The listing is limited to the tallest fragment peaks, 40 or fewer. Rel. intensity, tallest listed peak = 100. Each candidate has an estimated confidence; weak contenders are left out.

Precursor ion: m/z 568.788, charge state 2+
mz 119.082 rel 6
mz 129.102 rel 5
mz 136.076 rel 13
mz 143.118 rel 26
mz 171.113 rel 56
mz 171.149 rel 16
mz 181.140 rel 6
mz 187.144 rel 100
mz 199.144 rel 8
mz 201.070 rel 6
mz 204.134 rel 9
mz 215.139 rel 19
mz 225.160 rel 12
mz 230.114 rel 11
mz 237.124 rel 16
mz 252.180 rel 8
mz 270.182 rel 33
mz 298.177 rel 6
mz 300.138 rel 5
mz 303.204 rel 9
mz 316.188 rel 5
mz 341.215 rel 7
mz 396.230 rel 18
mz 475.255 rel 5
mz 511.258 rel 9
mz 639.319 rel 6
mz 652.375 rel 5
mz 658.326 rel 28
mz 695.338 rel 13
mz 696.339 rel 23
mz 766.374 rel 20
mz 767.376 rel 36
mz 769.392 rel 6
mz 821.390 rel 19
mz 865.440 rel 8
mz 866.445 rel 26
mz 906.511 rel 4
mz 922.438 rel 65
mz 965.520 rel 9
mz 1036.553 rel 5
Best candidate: TITYFDSQR[Label:13C(6)]
Assignment confidence: very strong, 99%
Molecular formula: C44[13C]6H75N13O17; Calculated monoisotopic mass: 1135.5605 Da; Explained intensity: 42%; Bond coverage: 6 of 8; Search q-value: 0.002; Protein match: Sentrin-specific protease 3 (SENP3, Q9H4L4); Position in protein: 477-485; Taxon: Homo sapiens; Precursor neutral mass: 1135.561 Da
Peak assignments: 136.08: immonium Y | 181.14: y1 | 187.14: a2 | 215.14: b2 | 298.18: b3-H2O | 316.19: b3 | 396.23: y3 | 511.26: y4 | 658.33: y5 | 821.39: y6 | 922.44: y7

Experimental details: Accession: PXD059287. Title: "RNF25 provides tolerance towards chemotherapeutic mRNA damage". This one is from Homo sapiens. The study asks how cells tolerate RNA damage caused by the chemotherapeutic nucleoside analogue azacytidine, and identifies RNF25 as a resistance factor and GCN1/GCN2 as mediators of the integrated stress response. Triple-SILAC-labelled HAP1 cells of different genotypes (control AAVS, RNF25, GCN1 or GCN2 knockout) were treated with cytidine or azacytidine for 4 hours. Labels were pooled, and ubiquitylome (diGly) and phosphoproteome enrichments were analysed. Recorded for this sample: strain: HAP1; material: cells; dose: 5 µM; time: 4 hours; extract: diGly (ubiquitin remnant) peptide enrichment. Protease: trypsin. MS2 spectra: HCD, acquired on Q Exactive Plus.